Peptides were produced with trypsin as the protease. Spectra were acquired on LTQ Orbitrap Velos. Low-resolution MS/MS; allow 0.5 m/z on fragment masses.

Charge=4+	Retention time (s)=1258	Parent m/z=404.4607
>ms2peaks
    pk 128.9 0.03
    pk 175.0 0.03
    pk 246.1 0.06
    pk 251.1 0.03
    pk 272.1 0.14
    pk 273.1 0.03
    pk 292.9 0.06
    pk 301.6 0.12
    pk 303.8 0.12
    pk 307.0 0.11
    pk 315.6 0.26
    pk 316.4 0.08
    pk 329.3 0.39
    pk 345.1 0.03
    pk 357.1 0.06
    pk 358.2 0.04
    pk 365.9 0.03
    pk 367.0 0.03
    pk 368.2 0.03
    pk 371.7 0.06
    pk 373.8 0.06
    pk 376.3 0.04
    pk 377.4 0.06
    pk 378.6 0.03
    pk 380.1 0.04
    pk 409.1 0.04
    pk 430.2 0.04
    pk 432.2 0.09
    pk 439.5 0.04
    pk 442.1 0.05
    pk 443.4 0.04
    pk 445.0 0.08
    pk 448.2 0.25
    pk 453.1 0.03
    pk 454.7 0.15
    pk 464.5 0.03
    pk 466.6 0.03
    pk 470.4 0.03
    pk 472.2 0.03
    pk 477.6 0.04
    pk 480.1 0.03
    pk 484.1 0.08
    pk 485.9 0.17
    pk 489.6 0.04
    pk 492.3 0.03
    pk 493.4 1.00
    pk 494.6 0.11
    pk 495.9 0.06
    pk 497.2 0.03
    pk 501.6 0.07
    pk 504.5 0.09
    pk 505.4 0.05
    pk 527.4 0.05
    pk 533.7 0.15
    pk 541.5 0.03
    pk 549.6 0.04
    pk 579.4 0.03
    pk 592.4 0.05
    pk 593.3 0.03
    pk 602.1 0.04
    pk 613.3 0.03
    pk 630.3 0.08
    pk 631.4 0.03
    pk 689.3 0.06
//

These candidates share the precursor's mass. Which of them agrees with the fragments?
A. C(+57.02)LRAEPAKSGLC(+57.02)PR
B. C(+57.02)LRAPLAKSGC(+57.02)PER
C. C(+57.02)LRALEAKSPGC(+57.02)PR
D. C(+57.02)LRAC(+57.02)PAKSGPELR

Option A: C(+57.02)LRAEPAKSGLC(+57.02)PR. How many b and y ions match? 22 for A, 11 for B, 14 for C and 13 for D.

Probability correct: 99%
Matched peaks: y1 at 175.0, a2 at 246.1, y2 at 272.1, y5^2 at 301.6, b5^2 at 315.6, y9^3 at 329.3, b3 at 430.2, y3 at 432.2, b8-H2O^2 at 454.7, y13^3 at 485.9, y9^2 at 493.4, b5-NH3 at 613.3, b5 at 630.3, b5 M+1 at 631.4, y6 at 689.3